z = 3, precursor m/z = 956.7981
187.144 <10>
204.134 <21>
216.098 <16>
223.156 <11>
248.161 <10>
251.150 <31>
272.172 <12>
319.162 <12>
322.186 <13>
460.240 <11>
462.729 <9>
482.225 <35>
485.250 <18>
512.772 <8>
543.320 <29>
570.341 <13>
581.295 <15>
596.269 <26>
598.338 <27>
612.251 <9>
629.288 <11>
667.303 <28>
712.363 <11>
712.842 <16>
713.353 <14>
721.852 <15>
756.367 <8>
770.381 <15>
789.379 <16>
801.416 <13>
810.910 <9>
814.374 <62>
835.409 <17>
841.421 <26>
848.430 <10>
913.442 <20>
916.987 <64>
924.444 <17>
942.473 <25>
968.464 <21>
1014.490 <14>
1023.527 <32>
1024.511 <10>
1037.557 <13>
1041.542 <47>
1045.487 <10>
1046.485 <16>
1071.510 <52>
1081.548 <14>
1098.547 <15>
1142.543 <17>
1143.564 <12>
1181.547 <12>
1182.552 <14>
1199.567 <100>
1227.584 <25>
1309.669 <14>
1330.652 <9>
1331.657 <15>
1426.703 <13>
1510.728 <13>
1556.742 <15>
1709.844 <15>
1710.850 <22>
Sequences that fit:
1. HLAYIGDATVGENTNIGAGTVFANYDGK, firm
Theoretical neutral mass: 2867.3726 Da
Mass error: -0.0 ppm
Explained intensity: 69%
Cleavages seen: 23 of 27
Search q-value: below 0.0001
Protein: Bifunctional protein GlmU (glmU, O66863)
Residues: 370-397
Observed mass: 2867.372 Da
Interpreted peaks:
187.144 <10> n/a
204.134 <21> y2
216.098 <16> NT internal
223.156 <11> a2
248.161 <10> n/a
251.150 <31> b2
272.172 <12> n/a
319.162 <12> y3
322.186 <13> b3
460.240 <11> n/a
462.729 <9> b9-18^2
482.225 <35> y4
485.250 <18> b4
512.772 <8> n/a
543.320 <29> n/a
570.341 <13> a5
581.295 <15> n/a
596.269 <26> y5
598.338 <27> b5
612.251 <9> n/a
629.288 <11> n/a
667.303 <28> y6
712.363 <11> n/a
712.842 <16> b14-18^2
713.353 <14> n/a
721.852 <15> b14^2
756.367 <8> n/a
770.381 <15> b7
789.379 <16> n/a
801.416 <13> n/a
810.910 <9> n/a
814.374 <62> y7
835.409 <17> b16^2
841.421 <26> b8
848.430 <10> n/a
913.442 <20> y8
916.987 <64> n/a
924.444 <17> b9-18
942.473 <25> b9
968.464 <21> n/a
1014.490 <14> y9
1023.527 <32> b10-18
1024.511 <10> n/a
1037.557 <13> n/a
1041.542 <47> b10
1045.487 <10> n/a
1046.485 <16> n/a
1071.510 <52> y10
1081.548 <14> n/a
1098.547 <15> b11
1142.543 <17> y11
1143.564 <12> n/a
1181.547 <12> y12-18
1182.552 <14> y12-17
1199.567 <100> y12
1227.584 <25> b12
1309.669 <14> n/a
1330.652 <9> n/a
1331.657 <15> n/a
1426.703 <13> y14
1510.728 <13> y15-17
1556.742 <15> b15
1709.844 <15> b17-17
1710.850 <22> b17-17 M+1

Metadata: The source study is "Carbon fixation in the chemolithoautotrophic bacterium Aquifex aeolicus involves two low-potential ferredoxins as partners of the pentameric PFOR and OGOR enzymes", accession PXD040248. Sample: Aquifex aeolicus. Recorded for this sample: strain: VF5; material: cells; medium: SME mineral medium with thiosulfate under H2/CO2; time: late exponential phase; extract: total protein extract (5% SDS), S-Trap digestion. Digestion enzyme: trypsin. Instrument: Q Exactive (fragmentation by HCD).